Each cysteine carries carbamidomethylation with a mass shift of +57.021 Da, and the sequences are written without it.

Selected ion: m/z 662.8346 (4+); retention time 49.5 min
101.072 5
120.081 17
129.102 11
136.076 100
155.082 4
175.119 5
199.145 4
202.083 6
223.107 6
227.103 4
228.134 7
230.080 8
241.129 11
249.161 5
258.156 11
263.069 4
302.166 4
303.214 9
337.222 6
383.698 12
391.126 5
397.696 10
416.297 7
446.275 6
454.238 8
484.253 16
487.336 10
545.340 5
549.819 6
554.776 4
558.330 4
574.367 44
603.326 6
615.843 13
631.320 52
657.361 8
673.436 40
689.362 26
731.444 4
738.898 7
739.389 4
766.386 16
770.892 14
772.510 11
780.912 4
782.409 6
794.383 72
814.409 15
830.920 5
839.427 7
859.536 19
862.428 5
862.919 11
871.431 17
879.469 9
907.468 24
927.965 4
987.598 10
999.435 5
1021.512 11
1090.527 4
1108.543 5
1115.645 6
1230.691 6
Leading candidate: TRPEFYLNSYM[Oxidation]DQQSVVSAIRK [99%]
Modifications: oxidation on M11 | Cleavages seen: 18 of 21 | Protein: Collagen type VI alpha 3 chain (COL6A3, A0ABI7X184) | Measured neutral mass: 2647.309 Da
Assigned peaks: 101.07 = imm(Q) | 120.08 = imm(F) | 129.10 = y1-H2O | 136.08 = imm(Y) | 199.15 = int VV | 202.08 = int NS | 227.10 = int PE | 228.13 = int LN | 241.13 = b2-NH3 | 258.16 = b2 | 263.07 = int M[Oxidation]D | 303.21 = y2 | 337.22 = y6++ | 391.13 = int M[Oxidation]DQ | 397.70 = b6++ | 416.30 = y3 | 454.24 = b7++ | 484.25 = b4 | 487.34 = y4 | 549.82 = y10-NH3++ | 554.78 = b9++ | 558.33 = y10++ | 574.37 = y5 | 603.33 = a5 | 615.84 = y11++ | 631.32 = b5 | 657.36 = y12-CH4SO++ | 673.44 = y6 | 689.36 = y12++ | 738.90 = y13-CH4SO++ | 766.39 = a6 | 770.89 = y13++ | 772.51 = y7 | 782.41 = y14-CH4SO++ | 794.38 = b6 | 814.41 = y14++ | 839.43 = y15-CH4SO++ | 859.54 = y8 | 862.43 = y15-H2O++ | 862.92 = y15-NH3++ | 871.43 = y15++ | 879.47 = a7 | 907.47 = b7 | 927.97 = y16++ | 987.60 = y9 | 1021.51 = b8 | 1090.53 = b9-H2O | 1108.54 = b9 | 1115.65 = y10 | 1230.69 = y11

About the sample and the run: Sampled organism(s): Felis catus. The digesting enzyme was trypsin. Setup: Q Exactive, HCD.